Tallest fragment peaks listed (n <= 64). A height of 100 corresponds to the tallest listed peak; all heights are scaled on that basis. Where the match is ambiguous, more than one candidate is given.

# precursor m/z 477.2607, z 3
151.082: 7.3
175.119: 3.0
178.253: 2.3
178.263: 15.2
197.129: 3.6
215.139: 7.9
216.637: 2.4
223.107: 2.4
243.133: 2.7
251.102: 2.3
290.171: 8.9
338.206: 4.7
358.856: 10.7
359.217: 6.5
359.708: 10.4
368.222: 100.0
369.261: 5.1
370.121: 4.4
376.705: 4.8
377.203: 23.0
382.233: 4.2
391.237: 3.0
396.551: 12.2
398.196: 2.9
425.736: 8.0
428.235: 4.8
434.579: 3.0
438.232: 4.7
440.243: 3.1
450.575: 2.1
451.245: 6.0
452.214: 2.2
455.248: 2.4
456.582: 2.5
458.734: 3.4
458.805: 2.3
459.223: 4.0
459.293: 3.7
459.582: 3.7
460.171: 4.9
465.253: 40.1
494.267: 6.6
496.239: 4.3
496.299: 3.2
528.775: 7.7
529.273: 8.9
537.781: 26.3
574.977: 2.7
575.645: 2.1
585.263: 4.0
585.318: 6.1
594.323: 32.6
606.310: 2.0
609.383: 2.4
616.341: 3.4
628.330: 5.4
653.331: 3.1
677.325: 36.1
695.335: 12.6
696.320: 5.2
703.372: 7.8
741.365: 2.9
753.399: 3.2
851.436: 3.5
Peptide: EIISHDTRRFR (0.99)
Modifications: none
Precursor error: +1.2 ppm
Explained intensity: 57%
Bond coverage: 6 of 10
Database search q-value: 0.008
Protein match: NADH-cytochrome b5 reductase 3 (CYB5R3, P00387)
Protein positions: 51-61
Taxon: Homo sapiens
Assignments: y1 at 175.119, a2 at 215.139, b2 at 243.133, b3-H2O at 338.206, y8+++ at 358.856, y5-H2O++ at 359.217, y5-NH3++ at 359.708, y5++ at 368.222, y9+++ at 396.551, y6++ at 425.736, y7++ at 494.267, y8-H2O++ at 528.775, y8-H2O++ M+1 at 529.273, y8++ at 537.781, y9-H2O++ at 585.318, y9++ at 594.323, b10++ at 628.330, b6-H2O at 677.325, b6 at 695.335

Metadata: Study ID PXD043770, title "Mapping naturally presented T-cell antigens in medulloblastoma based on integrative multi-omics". The material is from Homo sapiens. Sample details: material: brain tumor tissue; clinical group: medulloblastoma; extract: HLA class I immunoprecipitation (W6/32). Take into account that no protease digestion was applied to these peptides. Spectra were recorded on Orbitrap Fusion Lumos using CID fragmentation.